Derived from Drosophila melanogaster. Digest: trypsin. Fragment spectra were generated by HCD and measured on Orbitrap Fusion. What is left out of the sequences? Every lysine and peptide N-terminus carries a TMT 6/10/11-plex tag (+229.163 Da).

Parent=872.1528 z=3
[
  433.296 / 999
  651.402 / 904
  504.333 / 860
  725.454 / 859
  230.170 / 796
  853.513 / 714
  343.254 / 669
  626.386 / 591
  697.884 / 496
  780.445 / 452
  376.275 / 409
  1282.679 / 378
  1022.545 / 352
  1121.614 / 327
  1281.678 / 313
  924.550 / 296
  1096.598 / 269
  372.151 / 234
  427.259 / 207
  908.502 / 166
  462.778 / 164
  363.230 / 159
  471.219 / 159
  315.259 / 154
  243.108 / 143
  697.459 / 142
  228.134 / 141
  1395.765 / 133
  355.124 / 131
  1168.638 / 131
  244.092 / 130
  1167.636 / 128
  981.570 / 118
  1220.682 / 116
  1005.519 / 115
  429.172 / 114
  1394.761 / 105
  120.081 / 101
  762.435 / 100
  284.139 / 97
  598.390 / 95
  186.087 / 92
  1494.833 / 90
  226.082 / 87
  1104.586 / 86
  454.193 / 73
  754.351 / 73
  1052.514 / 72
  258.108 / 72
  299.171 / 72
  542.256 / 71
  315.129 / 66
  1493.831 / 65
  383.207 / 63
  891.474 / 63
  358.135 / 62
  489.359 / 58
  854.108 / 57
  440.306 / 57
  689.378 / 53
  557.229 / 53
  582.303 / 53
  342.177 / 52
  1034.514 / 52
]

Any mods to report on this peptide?
None.

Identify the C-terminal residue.
The residue is lysine (K).

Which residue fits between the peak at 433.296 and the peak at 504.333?
Gap of 71.037 observed, consistent with residue mass 71.037 for alanine (A).

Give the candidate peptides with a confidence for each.
LPWVQAGDANLVVNQEFAGK
Match confidence: secure

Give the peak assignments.
y2 at 433.296, y4 at 651.402, y3 at 504.333, b4 at 725.454, tag ion at 230.170, b5 at 853.513, b1 at 343.254, b3 at 626.386, y5 at 780.445, y1 at 376.275, b10 M+1 at 1282.679, y7 at 1022.545, y8 at 1121.614, b10 at 1281.678, b6 at 924.550, b8 at 1096.598, int(NQE) at 372.151, y6 at 908.502, int(VNQE) at 471.219, a1 at 315.259, int(NQ) at 243.108, a4 at 697.459, int(VQ) at 228.134, b11 M+1 at 1395.765, b9 M+1 at 1168.638, int(AGD) at 244.092, b9 at 1167.636, b7 at 981.570, y9 at 1220.682, y7-NH3 at 1005.519, b11 at 1394.761, immonium F at 120.081, y5-H2O at 762.435, int(PW) at 284.139, a3 at 598.390, int(AN) at 186.087, b12 M+1 at 1494.833, y8-NH3 at 1104.586, int(QE) at 258.108, int(VQA) at 299.171, int(AGDA) at 315.129, b12 at 1493.831, int(PWV) at 383.207, y6-NH3 at 891.474, int(GDAN) at 358.135, b2 at 440.306, int(PWVQA) at 582.303, int(VNQ) at 342.177

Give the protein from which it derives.
SET and MYND domain containing, class 4, member 3 (Smyd4-3, A1Z8L3), residues 50 to 69.